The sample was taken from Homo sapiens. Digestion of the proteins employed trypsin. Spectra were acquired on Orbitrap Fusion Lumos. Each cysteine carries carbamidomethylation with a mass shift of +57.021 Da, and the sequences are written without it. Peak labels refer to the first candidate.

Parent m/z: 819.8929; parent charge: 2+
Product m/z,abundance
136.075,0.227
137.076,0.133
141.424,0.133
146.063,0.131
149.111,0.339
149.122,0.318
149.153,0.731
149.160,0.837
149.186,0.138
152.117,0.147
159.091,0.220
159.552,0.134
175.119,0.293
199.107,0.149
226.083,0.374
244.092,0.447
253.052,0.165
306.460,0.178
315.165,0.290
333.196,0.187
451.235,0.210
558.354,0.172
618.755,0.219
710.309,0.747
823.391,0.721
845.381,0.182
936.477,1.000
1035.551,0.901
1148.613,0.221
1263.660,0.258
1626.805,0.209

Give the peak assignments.
y1 +R 175.12, y3 +FE 451.24, y6 +GSD 710.31, y7 +L 823.39, y8 +I 936.48, y9 +V 1035.55, y10 +I 1148.61, y11 +D 1263.66

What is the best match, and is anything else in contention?
* ASGCDIVILGSDFER	0.99

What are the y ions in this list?
y1, y3, y6, y7, y8, y9, y10 and y11.

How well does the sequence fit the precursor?
Error in ppm: -0.4 (calculated m/z 819.8932).

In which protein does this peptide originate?
DmX-like protein 1 (DMXL1, Q9Y485), residues 32 to 46.